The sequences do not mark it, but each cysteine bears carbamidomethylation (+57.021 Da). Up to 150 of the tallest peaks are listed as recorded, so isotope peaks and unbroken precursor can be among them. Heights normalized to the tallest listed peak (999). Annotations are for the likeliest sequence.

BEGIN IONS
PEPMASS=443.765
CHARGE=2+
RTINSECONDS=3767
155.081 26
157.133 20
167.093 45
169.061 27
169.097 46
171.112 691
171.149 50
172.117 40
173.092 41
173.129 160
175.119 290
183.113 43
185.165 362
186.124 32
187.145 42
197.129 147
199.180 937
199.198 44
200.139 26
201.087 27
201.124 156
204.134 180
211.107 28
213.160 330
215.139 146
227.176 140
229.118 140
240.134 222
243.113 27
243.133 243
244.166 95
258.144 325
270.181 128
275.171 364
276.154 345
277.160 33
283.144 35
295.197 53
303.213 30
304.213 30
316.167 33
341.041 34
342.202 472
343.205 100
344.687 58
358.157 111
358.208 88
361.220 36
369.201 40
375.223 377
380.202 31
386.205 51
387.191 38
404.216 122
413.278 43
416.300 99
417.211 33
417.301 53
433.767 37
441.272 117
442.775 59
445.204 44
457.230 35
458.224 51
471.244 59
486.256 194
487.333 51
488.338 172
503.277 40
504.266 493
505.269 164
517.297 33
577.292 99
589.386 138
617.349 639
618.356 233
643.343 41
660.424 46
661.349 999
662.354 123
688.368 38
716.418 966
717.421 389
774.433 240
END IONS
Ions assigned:
  276.154 y2 +EK
  375.223 y3 +V
  504.266 y4 +E
  617.349 y5 +I
  716.418 y6 +V
  171.112 b2 +AV
  270.181 b3 +V
  258.144 y2-H2O
  486.256 y4-H2O
  342.202 internal-VIE
  358.157 internal-EVE
  441.272 internal-VVIE
  471.244 internal-IEVE
  172.117 b2 13C
  277.160 y2 13C
  343.205 internal-VIE 13C
  505.269 y4 13C
  618.356 y5 13C
  717.421 y6 13C
Interpretation: AVVIEVEK
Certainty: near certain
Mods: none
Calculated monoisotopic mass: 885.5171 Da
Intensity explained: 44%
Cleavages seen: 5 of 7
Protein: Flotillin family protein (PA3729, Q9HXR3)
Residues: 311-318
Residues whose order the peaks leave open: A1-V2, E7-K8

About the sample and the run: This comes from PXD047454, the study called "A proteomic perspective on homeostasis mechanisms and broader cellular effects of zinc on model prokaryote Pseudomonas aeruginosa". The sample analysed here came from Pseudomonas aeruginosa PAO1. Conditions of this sample: material: cells; medium: M9 minimal medium; time: 16 h (mid-log phase). Enzyme used for proteolysis: trypsin. Mass spectrometer: Q Exactive.